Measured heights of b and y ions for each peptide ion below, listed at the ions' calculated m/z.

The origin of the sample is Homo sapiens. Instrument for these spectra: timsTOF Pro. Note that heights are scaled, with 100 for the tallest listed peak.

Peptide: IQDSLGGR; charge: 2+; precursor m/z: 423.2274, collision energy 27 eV
[242.1499,8] = b2
[289.1619,10] = y3
[357.1768,8] = b3
[402.2459,6] = y4
[444.2089,8] = b4
[489.2780,100] = y5
[604.3049,71] = y6
[614.3144,7] = b6
[732.3635,32] = y7

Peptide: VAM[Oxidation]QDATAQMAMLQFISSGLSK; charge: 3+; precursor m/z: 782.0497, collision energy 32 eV
[234.1448,76] = y2
[446.2068,55] = b4
[491.2824,45] = y5
[561.2337,53] = b5
[578.3144,76] = y6
[605.8287,100] = y11++
[691.3985,79] = y7
[733.3185,51] = b7
[804.3557,65] = b8
[838.4669,94] = y8
[932.4142,70] = b9
[966.5255,44] = y9
[1063.4547,55] = b10
[1079.6095,44] = y10
[1134.4918,54] = b11
[1265.5323,51] = b12
[1281.6871,34] = y12

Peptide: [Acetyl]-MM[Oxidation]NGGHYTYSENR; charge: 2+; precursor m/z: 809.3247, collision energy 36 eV
[668.2998,61] = y5
[769.3475,74] = y6
[932.4108,59] = y7
[1069.4697,92] = y8
[1183.5127,22] = y10
[1200.4448,100] = b10

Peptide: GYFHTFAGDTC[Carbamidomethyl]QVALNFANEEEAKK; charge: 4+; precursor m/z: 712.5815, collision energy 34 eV
[346.2449,11] = y3
[475.2875,34] = y4
[505.2194,32] = b4
[533.2642,49] = y9++
[549.2380,58] = b10++
[590.2856,51] = y10++
[604.3301,36] = y5
[606.2671,31] = b5
[629.2533,42] = b11++
[646.8277,91] = y11++
[682.3463,43] = y12++
[693.2826,75] = b12++
[731.8804,36] = y13++
[733.3727,94] = y6
[753.3355,48] = b6
[795.9097,100] = y14++
[824.3726,78] = b7
[847.4156,62] = y7
[875.9250,28] = y15++
[881.3940,51] = b8
[918.4527,62] = y8
[996.4210,30] = b9
[1065.5211,26] = y9
[1097.4686,26] = b10
[1122.4944,41] = b20++
[1179.5641,18] = y10
[1257.4994,5] = b11
[1292.6481,13] = y11
[1363.6852,23] = y12
[1385.5579,24] = b12

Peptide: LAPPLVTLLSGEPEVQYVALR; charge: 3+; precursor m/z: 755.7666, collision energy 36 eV
[359.2401,31] = y3
[375.2189,39] = y6++
[424.7531,41] = y7++
[458.3085,30] = y4
[492.3181,27] = b5
[537.8007,82] = y9++
[591.3865,25] = b6
[602.3220,34] = y10++
[621.3719,74] = y5
[692.4341,31] = b7
[730.8908,22] = y13++
[749.4305,39] = y6
[805.5182,34] = b8
[848.4988,35] = y7
[918.6023,38] = b9
[977.5414,100] = y8
[1041.0857,26] = y19++
[1062.6558,25] = b11
[1074.5942,65] = y9
[1076.6042,15] = y20++
[1203.6368,17] = y10
[1260.6583,27] = y11
[1347.6903,28] = y12

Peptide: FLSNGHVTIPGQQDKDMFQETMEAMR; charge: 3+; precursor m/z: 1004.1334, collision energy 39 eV
[462.2347,39] = b4
[506.2391,65] = y4
[656.3151,51] = b6
[690.3569,74] = b13++
[738.3273,41] = y6
[755.3835,53] = b7
[758.8333,100] = y12++
[867.3699,55] = y7
[869.4314,63] = b16++
[969.5153,91] = b9
[995.4285,21] = y8
[1008.4858,21] = b18++
[1021.4424,44] = y17++
[1128.5083,49] = y19++
[1142.4969,71] = y9
[1178.0425,69] = y20++
[1273.5374,34] = y10
[1332.1041,36] = y23++
[1375.6202,74] = y24++
[1494.7335,34] = b14

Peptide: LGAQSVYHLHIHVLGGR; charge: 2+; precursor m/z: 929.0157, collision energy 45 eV
[402.2459,43] = y4
[556.3090,42] = b6
[638.3733,11] = y6
[719.3723,6] = b7
[751.4573,66] = y7
[856.4312,46] = b8
[888.5162,100] = y8
[969.5153,32] = b9
[1001.6003,51] = y9
[1106.5741,36] = b10
[1138.6592,39] = y10
[1301.7225,40] = y11

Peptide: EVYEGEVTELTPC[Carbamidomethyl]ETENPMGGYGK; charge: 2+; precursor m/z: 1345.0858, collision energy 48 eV
[578.2457,78] = b5
[707.2883,76] = b6
[709.3338,73] = y7
[806.3567,86] = b7
[823.3767,51] = y8
[907.4044,70] = b8
[1036.4469,94] = b9
[1149.5310,58] = b10
[1250.5787,45] = b11
[1347.6315,8] = b12
[1439.5930,100] = y13
[1540.6406,75] = y14

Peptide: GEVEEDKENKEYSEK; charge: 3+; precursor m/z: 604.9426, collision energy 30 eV
[635.3015,82] = y10++
[655.2933,36] = y5
[699.8228,32] = y11++
[764.3441,31] = y12++
[769.3363,29] = b13++
[813.8783,100] = y13++
[897.4312,24] = y7

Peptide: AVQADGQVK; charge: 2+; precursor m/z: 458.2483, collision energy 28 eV
[431.2613,68] = y4
[546.2882,75] = y5
[617.3253,87] = y6
[745.3839,100] = y7
[769.3839,55] = b8

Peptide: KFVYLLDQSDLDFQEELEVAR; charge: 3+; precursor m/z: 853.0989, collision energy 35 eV
[246.1561,52] = y2
[276.1707,38] = b2
[474.2671,34] = y4
[504.2816,36] = b8++
[538.3024,35] = b4
[587.3511,15] = y5
[605.3112,45] = b10++
[651.3865,32] = b5
[716.3937,46] = y6
[764.4705,21] = b6
[845.4363,100] = y7
[856.9302,43] = b14++
[879.4975,18] = b7
[921.4514,51] = b15++
[953.9551,32] = y16++
[973.4949,33] = y8
[1007.5560,39] = b8
[1094.5880,14] = b9
[1120.5634,4] = y9
[1209.6150,34] = b10
[1322.6991,41] = b11
[1437.7261,15] = b12

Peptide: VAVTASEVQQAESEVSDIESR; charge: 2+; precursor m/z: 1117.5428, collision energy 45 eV
[391.1936,40] = y3
[442.2660,100] = b5
[529.2980,34] = b6
[619.3046,62] = y5
[658.3406,50] = b7
[706.3366,91] = y6
[757.4091,43] = b8
[805.4050,47] = y7
[885.4677,60] = b9
[1013.5262,44] = b10
[1021.4796,63] = y9
[1084.5634,60] = b11
[1150.5222,69] = y10
[1213.6060,36] = b12
[1221.5593,17] = y11
[1349.6179,42] = y12
[1429.6805,37] = b14
[1477.6765,28] = y13

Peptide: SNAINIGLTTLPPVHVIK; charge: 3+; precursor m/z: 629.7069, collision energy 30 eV
[202.0822,51] = b2
[273.1194,38] = b3
[386.2034,46] = b4
[395.2527,67] = y7++
[613.3304,60] = b6
[670.3519,25] = b7
[692.4454,33] = y6
[694.4372,41] = y13++
[751.4587,45] = y14++
[783.4359,34] = b8
[789.4981,100] = y7
[902.5822,36] = y8
[1003.6299,46] = y9
[1104.6776,20] = y10
[1387.8672,4] = y13